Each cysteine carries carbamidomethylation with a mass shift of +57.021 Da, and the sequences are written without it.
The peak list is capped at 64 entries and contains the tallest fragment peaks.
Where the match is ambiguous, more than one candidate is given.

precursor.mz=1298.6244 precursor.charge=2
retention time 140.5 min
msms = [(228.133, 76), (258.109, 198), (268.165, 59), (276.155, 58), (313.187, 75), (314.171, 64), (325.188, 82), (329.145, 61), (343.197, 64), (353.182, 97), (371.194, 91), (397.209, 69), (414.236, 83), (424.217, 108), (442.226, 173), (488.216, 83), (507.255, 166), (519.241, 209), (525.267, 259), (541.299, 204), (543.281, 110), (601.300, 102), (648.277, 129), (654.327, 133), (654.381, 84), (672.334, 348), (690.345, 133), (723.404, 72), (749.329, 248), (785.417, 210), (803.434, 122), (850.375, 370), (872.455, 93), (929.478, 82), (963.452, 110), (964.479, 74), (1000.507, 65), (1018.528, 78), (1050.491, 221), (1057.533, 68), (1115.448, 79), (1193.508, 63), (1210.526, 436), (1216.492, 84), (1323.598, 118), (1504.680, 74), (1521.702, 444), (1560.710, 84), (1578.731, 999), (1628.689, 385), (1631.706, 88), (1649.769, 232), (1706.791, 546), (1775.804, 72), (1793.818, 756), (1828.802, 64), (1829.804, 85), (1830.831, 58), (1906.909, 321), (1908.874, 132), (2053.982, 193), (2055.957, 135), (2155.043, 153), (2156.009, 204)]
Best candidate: EGALATFLSGAGPTICSLTTENEEK
ID confidence: 99%
Other possibilities: none
PTMs: only the fixed ones | Theoretical neutral mass: 2595.2374 Da | Mass error: -1.2 ppm | Explained intensity: 76% | Backbone bonds with an ion: 19 of 24 | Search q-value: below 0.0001 | From protein: Homoserine kinase (thrB, O67332) | Residues: 240-264 | Observed mass: 2595.234 Da | Residues whose order the peaks leave open: E1-A3, P13-T14, N22-E23, E24-K25
Matched peaks: {"276.155": "y2 +EK", "519.241": "y4 +NE", "648.277": "y5 +E", "749.329": "y6 +T", "850.375": "y7 +T", "963.452": "y8 +L", "1050.491": "y9 +S", "1210.526": "y10 +C", "1323.598": "y11 +I", "1521.702": "y13 +PT", "1578.731": "y14 +G", "1649.769": "y15 +A", "1706.791": "y16 +G", "1793.818": "y17 +S", "1906.909": "y18 +L", "2053.982": "y19 +F", "2155.043": "y20 +T", "258.109": "b3 +EGA", "371.194": "b4 +L", "442.226": "b5 +A", "543.281": "b6 +T", "690.345": "b7 +F", "803.434": "b8 +L", "1018.528": "b11 +SGA", "1193.508": "y10-NH3", "1504.680": "y13-NH3", "1560.710": "y14-H2O", "1775.804": "y17-H2O", "353.182": "b4-H2O", "424.217": "b5-H2O", "525.267": "b6-H2O", "672.334": "b7-H2O", "785.417": "b8-H2O", "872.455": "b9-H2O", "929.478": "b10-H2O", "1000.507": "b11-H2O", "1057.533": "b12-H2O", "343.197": "a4", "414.236": "a5", "313.187": "int(GALA)"}

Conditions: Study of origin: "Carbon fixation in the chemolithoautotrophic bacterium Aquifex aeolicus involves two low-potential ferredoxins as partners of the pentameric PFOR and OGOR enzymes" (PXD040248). In terms of species, the sample is from Aquifex aeolicus. Sample conditions: strain: VF5; material: cells; medium: SME mineral medium with thiosulfate under H2/CO2; time: late exponential phase; extract: total protein extract (5% SDS), S-Trap digestion. Proteins were digested with trypsin. The measurements used Q Exactive as the mass spectrometer and HCD for fragmentation.